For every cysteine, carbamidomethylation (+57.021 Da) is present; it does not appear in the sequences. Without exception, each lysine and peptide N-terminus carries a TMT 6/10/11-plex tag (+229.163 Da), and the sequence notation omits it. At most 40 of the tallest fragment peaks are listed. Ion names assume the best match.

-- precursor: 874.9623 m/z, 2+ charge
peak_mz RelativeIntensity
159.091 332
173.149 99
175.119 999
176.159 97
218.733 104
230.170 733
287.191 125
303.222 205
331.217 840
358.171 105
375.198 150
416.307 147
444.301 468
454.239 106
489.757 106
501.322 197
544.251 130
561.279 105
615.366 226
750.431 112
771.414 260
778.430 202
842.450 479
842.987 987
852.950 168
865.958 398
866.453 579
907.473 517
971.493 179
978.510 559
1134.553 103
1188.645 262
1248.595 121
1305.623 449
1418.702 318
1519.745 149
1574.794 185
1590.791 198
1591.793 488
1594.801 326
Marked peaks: 175.119: y1 +R | 375.198: y3 +AE | 561.279: y4 +W | 771.414: y6 +PI | 842.450: y7 +A | 971.493: y8 +E | 1134.553: y9 +Y | 1248.595: y10 +N | 1305.623: y11 +G | 1418.702: y12 +I | 331.217: b1 +T | 444.301: b2 +I | 501.322: b3 +G | 615.366: b4 +N | 778.430: b5 +Y | 907.473: b6 +E | 978.510: b7 +A | 1188.645: b9 +PI | 1574.794: b12 +WAE | 358.171: y3-NH3 | 544.251: y4-NH3 | 303.222: a1 | 416.307: a2 | 750.431: a5 | 865.958: prec-H2O++ | 866.453: prec-NH3++ | 159.091: Imm-W | 230.170: tag ion
Call: TIGNYEAPIWAER
Confidence in the match: high, 99%
PTMs: only the fixed ones
Chemical formula: C77[13C]4H122N19[15N]O23
Calculated mass: 1747.9096 Da
Precursor error: +0.2 ppm
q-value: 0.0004
Residues whose order the peaks leave open: P8-I9, A11-E12

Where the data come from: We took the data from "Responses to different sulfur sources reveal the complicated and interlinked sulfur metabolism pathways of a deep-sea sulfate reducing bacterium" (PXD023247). Sample organism: Oceanidesulfovibrio marinus. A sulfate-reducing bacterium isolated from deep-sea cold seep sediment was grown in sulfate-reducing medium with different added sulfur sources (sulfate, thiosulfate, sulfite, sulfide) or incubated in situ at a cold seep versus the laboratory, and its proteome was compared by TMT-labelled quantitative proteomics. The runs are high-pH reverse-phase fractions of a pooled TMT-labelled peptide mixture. The sample: run type: fraction series; strain: CS1; material: cells. Peptides were generated by digestion with trypsin. Acquisition: HCD on Q Exactive Plus.